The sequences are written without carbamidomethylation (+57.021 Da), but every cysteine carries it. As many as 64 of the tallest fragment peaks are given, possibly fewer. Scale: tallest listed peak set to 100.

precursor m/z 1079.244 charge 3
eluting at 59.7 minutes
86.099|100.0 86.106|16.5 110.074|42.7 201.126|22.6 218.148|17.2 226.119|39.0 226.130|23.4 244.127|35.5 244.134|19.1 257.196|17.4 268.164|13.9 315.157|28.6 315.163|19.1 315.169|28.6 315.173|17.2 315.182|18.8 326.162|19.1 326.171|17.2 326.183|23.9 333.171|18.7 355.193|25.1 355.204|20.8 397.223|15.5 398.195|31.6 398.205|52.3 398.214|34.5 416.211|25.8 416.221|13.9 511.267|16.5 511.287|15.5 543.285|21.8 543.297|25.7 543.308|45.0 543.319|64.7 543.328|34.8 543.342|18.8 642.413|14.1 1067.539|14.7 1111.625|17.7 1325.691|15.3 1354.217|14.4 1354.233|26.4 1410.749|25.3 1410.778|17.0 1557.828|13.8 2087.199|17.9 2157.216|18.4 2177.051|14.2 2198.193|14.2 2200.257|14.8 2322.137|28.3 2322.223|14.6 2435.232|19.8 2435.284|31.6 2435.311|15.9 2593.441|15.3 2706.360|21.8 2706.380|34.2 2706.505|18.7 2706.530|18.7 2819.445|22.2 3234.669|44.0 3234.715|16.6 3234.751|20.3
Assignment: (carb)-SLATLGTLLGLADRVDVSASCSLLHVPLDAK (confidence 40%); else something unlisted (confidence 60%)
Neutral mass: 3234.710 Da
Identified fragments:
86.10 → immonium L/I
543.32 → y5
398.21 → b4-H2O
110.07 → immonium H
226.12 → b2-H2O
244.13 → b2
315.17 → b3
1354.23 → y26^2+
416.21 → b4
1410.75 → y13
201.13 → y2-NH3
333.17 → y3
326.17 → internal-PLD
218.15 → y2
1410.78 → y27^2+
511.29 → b5-H2O
1325.69 → y25^2+

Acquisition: Sample species: Streptomyces globisporus. Experimental condition: material: mycelium; setting: rhizosphere isolate of wild medicinal plants; medium: ISP-4 broth; time: 3 days growth; extract: intracellular proteins, tryptic digest. Proteins were subjected to digestion with trypsin. Data acquired on TripleTOF 5600.